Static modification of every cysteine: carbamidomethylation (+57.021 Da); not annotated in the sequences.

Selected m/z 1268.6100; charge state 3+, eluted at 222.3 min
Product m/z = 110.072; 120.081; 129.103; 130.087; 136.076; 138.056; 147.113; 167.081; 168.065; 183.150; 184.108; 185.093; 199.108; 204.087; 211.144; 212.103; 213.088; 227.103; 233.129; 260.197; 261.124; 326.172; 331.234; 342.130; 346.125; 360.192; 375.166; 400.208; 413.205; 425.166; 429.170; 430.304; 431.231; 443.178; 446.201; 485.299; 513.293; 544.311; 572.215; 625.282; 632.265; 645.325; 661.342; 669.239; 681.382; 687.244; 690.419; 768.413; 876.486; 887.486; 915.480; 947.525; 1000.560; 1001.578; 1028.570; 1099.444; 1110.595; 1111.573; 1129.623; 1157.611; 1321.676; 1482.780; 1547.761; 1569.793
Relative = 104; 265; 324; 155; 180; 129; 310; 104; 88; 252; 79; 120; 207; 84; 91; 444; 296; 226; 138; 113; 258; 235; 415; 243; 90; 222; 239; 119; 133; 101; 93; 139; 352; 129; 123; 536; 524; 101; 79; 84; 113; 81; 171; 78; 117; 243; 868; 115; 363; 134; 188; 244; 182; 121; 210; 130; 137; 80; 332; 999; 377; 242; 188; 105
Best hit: RGWIPASFLEPLDSPDETEDPEPNYAGEPYVAIK via the M+1 peak - 0.90
Chemical formula: C173H252N40O57; Theoretical neutral mass: 3801.8050 Da; Observed mass: 3802.808 Da (M+1 peak)
Fragment assignments: 120.081 imm(F) | 129.103 y1-H2O+ | 130.087 y1-NH3+ | 136.076 imm(Y) | 147.113 y1+ | 167.081 internal SP-H2O | 183.150 internal IP-CO | 184.108 internal PN-CO | 185.093 internal SP | 199.108 internal EP-CO | 211.144 internal IP | 212.103 internal PN | 213.088 internal PD | 227.103 internal EP | 233.129 internal PY-CO | 260.197 y2+ | 261.124 internal PY | 326.172 internal PLD | 331.234 y3+ | 342.130 internal PDE | 346.125 internal DET | 360.192 internal PYV | 375.166 internal PNY | 400.208 b3+ | 413.205 internal PLDS | 430.304 y4+ | 431.231 internal PYVA | 443.178 internal PDET | 446.201 internal PNYA | 485.299 a4+ | 513.293 b4+ | 544.311 internal PYVAI | 625.282 internal PLDSPD | 632.265 internal PNYAGE | 645.325 internal PASFLE | 661.342 y12++ | 681.382 b6+ | 687.244 internal PDETED | 690.419 y6+ | 768.413 b7+ | 876.486 y8+ | 887.486 a8+ | 915.480 b8+ | 947.525 y9+ | 1028.570 b9+ | 1110.595 y10+ | 1129.623 a10+ | 1157.611 b10+ | 1321.676 y12+ | 1482.780 b13+ | 1547.761 y14+ | 1569.793 b14+

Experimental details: Taxonomy: Homo sapiens. The study maps proteome changes in primary human peripheral blood mononuclear cells after inflammatory stimulation and after additional treatment with the anti-inflammatory drug dexamethasone. This dataset holds only the cytoplasmic protein fractions of stimulated, dexamethasone-treated cells from three donors, each measured in several runs. Sample details: material: peripheral blood mononuclear cells; treatment: inflammatory stimulation plus dexamethasone; extract: cytoplasmic proteins. The proteins underwent trypsin digestion. These are HCD spectra.